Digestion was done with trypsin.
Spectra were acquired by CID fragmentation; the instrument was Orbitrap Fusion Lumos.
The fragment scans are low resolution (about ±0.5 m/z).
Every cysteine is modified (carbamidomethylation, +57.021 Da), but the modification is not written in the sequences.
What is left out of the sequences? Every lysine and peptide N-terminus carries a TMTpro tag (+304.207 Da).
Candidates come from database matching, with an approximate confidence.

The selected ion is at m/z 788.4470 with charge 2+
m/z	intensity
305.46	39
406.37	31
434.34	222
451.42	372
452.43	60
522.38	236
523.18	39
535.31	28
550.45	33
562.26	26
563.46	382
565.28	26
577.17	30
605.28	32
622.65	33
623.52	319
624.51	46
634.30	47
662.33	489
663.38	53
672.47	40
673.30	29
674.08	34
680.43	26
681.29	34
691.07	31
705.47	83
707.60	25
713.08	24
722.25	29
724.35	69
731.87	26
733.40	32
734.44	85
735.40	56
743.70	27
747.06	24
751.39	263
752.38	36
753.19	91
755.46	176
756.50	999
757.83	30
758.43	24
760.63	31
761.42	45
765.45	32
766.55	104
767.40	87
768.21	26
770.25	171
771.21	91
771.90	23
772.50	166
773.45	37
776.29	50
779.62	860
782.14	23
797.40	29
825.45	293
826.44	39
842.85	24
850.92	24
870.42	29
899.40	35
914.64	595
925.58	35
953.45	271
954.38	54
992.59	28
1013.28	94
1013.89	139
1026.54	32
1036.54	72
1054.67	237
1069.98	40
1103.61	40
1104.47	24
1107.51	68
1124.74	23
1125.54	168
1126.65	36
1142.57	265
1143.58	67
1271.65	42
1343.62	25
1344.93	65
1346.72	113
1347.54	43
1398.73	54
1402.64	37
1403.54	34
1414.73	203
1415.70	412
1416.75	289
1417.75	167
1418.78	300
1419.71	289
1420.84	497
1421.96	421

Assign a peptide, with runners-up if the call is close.
EEVYQTAK (0.99)

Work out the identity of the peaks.
y(1) 451.42
y(2) 522.38
y(3) 623.52
y(4) 751.39
y(5) 914.64
y(6) 1013.89
y(7) 1142.57
b(1) 434.34
b(2) 563.46
b(3) 662.33
b(4) 825.45
b(5) 953.45
b(6) 1054.67
b(7) 1125.54
y(4)-18 733.40
y(4)-17 734.44
y(7)-18 1124.74
b(6)-18 1036.54
b(7)-18 1107.51
a(1) 406.37
a(2) 535.31
a(3) 634.30
precursor-18^2 779.62
y(1) isotope 452.43
y(2) isotope 523.18
y(3) isotope 624.51
b(3) isotope 663.38
y(4) isotope 752.38
b(4) isotope 826.44
b(5) isotope 954.38
b(7) isotope 1126.65
y(7) isotope 1143.58

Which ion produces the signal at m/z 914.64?
m/z 914.64 is y(5): the last 5 residues (YQTAK), charge 1+.

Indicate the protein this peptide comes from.
Short-chain dehydrogenase/reductase 3 (DHRS3, O75911), residues 101 to 108.

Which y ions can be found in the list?
y1, y2, y3, y4, y5, y6 and y7.

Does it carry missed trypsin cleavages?
Count: 0.